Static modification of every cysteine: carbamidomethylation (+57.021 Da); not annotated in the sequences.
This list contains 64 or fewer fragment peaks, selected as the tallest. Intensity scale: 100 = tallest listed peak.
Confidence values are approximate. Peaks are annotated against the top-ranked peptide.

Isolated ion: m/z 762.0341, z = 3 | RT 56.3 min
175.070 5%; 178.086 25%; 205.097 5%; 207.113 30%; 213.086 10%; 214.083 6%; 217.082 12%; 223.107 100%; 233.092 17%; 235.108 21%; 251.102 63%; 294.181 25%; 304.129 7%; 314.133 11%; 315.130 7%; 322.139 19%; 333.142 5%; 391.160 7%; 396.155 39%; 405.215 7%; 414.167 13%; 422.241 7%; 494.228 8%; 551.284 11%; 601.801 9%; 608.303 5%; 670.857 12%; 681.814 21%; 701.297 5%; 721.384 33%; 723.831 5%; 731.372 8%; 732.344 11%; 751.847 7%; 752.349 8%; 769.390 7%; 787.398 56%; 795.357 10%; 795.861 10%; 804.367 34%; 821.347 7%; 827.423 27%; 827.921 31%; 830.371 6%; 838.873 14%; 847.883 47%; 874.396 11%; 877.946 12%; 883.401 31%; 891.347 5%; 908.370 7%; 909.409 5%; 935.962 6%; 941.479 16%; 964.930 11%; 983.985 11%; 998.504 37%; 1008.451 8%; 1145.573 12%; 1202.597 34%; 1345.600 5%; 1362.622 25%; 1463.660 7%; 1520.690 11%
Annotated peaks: 217.082 = b2, 670.857 = y13 2+, 721.384 = y14 2+, 827.423 = y16 2+, 827.921 = y16 2+ M+1, 877.946 = y17 2+, 983.985 = y19 2+
Potential peptides: {"TDTPDTPDTPMATGASSRPPLR": "90%"}
PTMs: none
Calculated monoisotopic mass: 2283.0801 Da
Mass error: +0.2 ppm
Backbone bonds with an ion: 6 of 21
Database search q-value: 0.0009
From protein: UPF0502 protein Rmet_3697 (Rmet_3697, Q1LH07)

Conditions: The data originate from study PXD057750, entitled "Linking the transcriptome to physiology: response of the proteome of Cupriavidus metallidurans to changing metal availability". Sample origin: Cupriavidus metallidurans CH34. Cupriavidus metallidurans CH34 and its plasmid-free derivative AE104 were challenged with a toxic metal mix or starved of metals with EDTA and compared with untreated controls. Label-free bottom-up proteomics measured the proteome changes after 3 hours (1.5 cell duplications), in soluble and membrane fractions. The enzyme used for digestion was trypsin. The fragmentation method was HCD, and the measurements were made on Orbitrap Exploris 480.